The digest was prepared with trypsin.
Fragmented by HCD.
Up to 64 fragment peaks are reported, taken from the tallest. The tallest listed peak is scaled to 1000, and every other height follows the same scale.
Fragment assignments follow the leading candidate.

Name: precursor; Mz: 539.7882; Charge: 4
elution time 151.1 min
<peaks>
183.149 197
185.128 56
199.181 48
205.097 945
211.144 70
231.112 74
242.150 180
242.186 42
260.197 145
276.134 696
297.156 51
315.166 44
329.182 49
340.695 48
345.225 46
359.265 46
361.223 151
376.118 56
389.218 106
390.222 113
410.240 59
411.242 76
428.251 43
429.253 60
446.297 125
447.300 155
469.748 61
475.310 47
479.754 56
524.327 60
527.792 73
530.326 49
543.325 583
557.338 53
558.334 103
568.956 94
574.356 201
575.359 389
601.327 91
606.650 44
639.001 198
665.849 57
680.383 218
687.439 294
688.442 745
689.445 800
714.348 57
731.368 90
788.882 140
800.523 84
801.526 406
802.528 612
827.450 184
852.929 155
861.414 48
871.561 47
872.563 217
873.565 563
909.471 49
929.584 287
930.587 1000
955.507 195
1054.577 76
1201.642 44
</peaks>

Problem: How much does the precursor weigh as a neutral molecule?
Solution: Take the m/z, subtract 1.00728, multiply what remains by 4, and you get 2155.124 Da.

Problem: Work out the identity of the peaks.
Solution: 345.225 (y3) | 543.325 (y5) | 680.383 (y6) | 340.695 (y6 2+) | 827.450 (y7) | 1054.577 (y9) | 527.792 (y9 2+) | 665.849 (y11 2+) | 731.368 (y12 2+) | 788.882 (y13 2+) | 852.929 (y14 2+) | 568.956 (y14 3+) | 909.471 (y15 2+) | 606.650 (y15 3+) | 639.001 (y16 3+) | 242.150 (b3) | 469.748 (y8-NH3 2+) | 376.118 (int. DME) | 714.348 (int. PLKDME)

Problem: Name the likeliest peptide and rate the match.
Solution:
1) AGIPLKDMEFVQFHPTGLR (0.99)
Another precursor seems to contribute: FGALIQSVLK/2 at m/z 538.33, with 205.097 (b2) | 260.197 (y2) | 276.134 (b3) | 359.265 (y3) | 389.218 (b4) | 446.297 (y4) | 574.356 (y5) | 687.439 (y6) | 800.523 (y7) | 871.561 (y8)